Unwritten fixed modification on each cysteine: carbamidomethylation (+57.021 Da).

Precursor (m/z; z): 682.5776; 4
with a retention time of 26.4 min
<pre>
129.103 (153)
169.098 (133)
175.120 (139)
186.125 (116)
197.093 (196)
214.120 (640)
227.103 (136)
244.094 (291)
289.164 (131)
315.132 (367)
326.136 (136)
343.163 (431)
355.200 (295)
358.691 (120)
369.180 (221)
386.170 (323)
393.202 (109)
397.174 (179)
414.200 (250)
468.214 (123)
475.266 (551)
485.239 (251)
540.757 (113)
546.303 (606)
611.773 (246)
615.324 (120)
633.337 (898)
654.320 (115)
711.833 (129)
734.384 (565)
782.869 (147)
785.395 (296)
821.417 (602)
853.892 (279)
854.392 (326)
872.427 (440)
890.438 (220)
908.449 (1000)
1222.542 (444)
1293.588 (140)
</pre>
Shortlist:
- VNEAAPEKPQDDSGT[-18.0106]AGGISSTSASVNR, probability 0.30
- VNEAAPEKPQDD[-18.0106]SGTAGGISSTSASVNR, probability 0.15
- VNEAAPEKPQD[-18.0106]DSGTAGGISSTSASVNR, probability 0.15
- VNEAAPEKPQDDS[-18.0106]GTAGGISSTSASVNR, probability 0.15
- another sequence or form, probability 0.25
The peaks do not settle the modification site.
Labelled peaks, taking the likeliest candidate:
175.120,y1+ +R
289.164,y2+ +N
475.266,y4+ +SV
546.303,y5+ +A
633.337,y6+ +S
734.384,y7+ +T
821.417,y8+ +S
908.449,y9+ +S
214.120,b2+ +VN
343.163,b3+ +E
414.200,b4+ +A
485.239,b5+ +A
853.892,b18++
615.324,y6-H2O+
358.691,y7-H2O++
890.438,y9-H2O+
197.093,b2-NH3+
326.136,b3-NH3+
397.174,b4-NH3+
468.214,b5-NH3+
186.125,a2+
169.098,int. AP
227.103,int. PE
244.094,int. NE
315.132,int. NEA
355.200,int. PEK
369.180,int. EAAP
386.170,int. NEAA
854.392,b18++ isotope

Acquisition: Digestion of the proteins employed trypsin. MS/MS on Orbitrap Exploris 480, fragmentation by HCD.